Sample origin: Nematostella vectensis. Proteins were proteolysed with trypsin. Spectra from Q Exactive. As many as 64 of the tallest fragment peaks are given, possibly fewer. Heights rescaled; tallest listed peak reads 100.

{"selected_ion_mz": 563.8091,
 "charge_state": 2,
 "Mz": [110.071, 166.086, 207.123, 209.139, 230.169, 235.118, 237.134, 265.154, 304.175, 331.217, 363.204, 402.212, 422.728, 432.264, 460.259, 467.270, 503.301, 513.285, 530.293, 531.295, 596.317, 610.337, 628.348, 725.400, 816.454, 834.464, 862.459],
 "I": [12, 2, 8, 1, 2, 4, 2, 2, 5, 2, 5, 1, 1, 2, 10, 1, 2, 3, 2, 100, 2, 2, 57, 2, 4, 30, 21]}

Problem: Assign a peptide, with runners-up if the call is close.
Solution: [TMT6plex]-TEAPPHVF 99%

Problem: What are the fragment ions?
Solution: 110.071 = H immonium, 166.086 = y1, 207.123 = PH-CO internal, 209.139 = HV-CO internal, 230.169 = cleaved tag, 235.118 = PH internal, 237.134 = HV internal, 265.154 = y2, 331.217 = b1, 402.212 = y3, 422.728 = b6-H2O++, 432.264 = a2, 460.259 = b2, 503.301 = a3, 513.285 = b3-H2O, 531.295 = b3, 596.317 = y5, 610.337 = b4-H2O, 628.348 = b4, 725.400 = b5, 834.464 = a6, 862.459 = b6

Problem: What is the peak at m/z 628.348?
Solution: At m/z 628.348: b4, corresponding to the first 4 residues (TEAP), charge 1+.